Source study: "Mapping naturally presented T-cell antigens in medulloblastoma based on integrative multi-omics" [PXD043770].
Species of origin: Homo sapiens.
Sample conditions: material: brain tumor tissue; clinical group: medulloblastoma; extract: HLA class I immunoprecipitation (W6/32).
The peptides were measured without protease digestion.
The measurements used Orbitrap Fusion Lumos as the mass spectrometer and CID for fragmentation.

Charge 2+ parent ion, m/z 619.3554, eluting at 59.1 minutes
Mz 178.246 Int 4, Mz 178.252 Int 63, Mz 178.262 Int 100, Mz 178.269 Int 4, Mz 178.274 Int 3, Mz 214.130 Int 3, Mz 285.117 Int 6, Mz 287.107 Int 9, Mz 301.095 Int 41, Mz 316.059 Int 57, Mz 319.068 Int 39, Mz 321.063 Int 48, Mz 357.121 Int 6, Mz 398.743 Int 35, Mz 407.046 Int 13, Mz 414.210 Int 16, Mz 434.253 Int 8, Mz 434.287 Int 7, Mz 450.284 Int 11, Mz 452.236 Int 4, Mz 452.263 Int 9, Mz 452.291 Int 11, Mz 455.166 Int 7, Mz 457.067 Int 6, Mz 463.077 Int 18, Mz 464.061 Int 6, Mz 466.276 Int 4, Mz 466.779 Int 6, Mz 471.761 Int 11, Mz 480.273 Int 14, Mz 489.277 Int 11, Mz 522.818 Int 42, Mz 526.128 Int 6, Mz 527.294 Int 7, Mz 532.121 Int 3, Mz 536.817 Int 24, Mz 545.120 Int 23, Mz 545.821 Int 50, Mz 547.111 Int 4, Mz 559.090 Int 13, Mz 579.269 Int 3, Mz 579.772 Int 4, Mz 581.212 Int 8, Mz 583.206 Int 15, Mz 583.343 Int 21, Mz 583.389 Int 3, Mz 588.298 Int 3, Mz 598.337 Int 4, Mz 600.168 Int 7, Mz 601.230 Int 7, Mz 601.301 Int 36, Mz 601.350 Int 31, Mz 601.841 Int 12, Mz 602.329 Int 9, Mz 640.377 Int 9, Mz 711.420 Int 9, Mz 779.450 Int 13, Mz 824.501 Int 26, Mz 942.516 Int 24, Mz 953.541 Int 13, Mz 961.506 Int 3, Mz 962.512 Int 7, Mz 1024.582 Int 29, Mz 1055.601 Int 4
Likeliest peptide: GRAEIIRYIF - confident
Modifications: none; Formula: C58H92N16O14; Precursor mass error: -1.3 ppm; Bond coverage: 8 of 9; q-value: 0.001; Precursor neutral mass: 1236.696 Da; Order taken from the database: G1-R2
Annotated peaks:
Mz 178.246 Int 4 "?", Mz 178.252 Int 63 "?", Mz 178.262 Int 100 "?", Mz 178.269 Int 4 "?", Mz 178.274 Int 3 "?", Mz 214.130 Int 3 "b2", Mz 285.117 Int 6 "?", Mz 287.107 Int 9 "?", Mz 301.095 Int 41 "?", Mz 316.059 Int 57 "?", Mz 319.068 Int 39 "?", Mz 321.063 Int 48 "?", Mz 357.121 Int 6 "?", Mz 398.743 Int 35 "b7^2", Mz 407.046 Int 13 "?", Mz 414.210 Int 16 "b4", Mz 434.253 Int 8 "?", Mz 434.287 Int 7 "?", Mz 450.284 Int 11 "?", Mz 452.236 Int 4 "?", Mz 452.263 Int 9 "?", Mz 452.291 Int 11 "?", Mz 455.166 Int 7 "?", Mz 457.067 Int 6 "?", Mz 463.077 Int 18 "?", Mz 464.061 Int 6 "?", Mz 466.276 Int 4 "?", Mz 466.779 Int 6 "?", Mz 471.761 Int 11 "b8-NH3^2", Mz 480.273 Int 14 "b8^2", Mz 489.277 Int 11 "?", Mz 522.818 Int 42 "?", Mz 526.128 Int 6 "?", Mz 527.294 Int 7 "b5", Mz 532.121 Int 3 "?", Mz 536.817 Int 24 "b9^2", Mz 545.120 Int 23 "?", Mz 545.821 Int 50 "?", Mz 547.111 Int 4 "?", Mz 559.090 Int 13 "?", Mz 579.269 Int 3 "?", Mz 579.772 Int 4 "?", Mz 581.212 Int 8 "?", Mz 583.206 Int 15 "?", Mz 583.343 Int 21 "?", Mz 583.389 Int 3 "?", Mz 588.298 Int 3 "?", Mz 598.337 Int 4 "y4", Mz 600.168 Int 7 "?", Mz 601.230 Int 7 "?", Mz 601.301 Int 36 "?", Mz 601.350 Int 31 "?", Mz 601.841 Int 12 "?", Mz 602.329 Int 9 "?", Mz 640.377 Int 9 "b6", Mz 711.420 Int 9 "y5", Mz 779.450 Int 13 "b7-NH3", Mz 824.501 Int 26 "y6", Mz 942.516 Int 24 "b8-NH3", Mz 953.541 Int 13 "y7", Mz 961.506 Int 3 "?", Mz 962.512 Int 7 "?", Mz 1024.582 Int 29 "y8", Mz 1055.601 Int 4 "b9-NH3"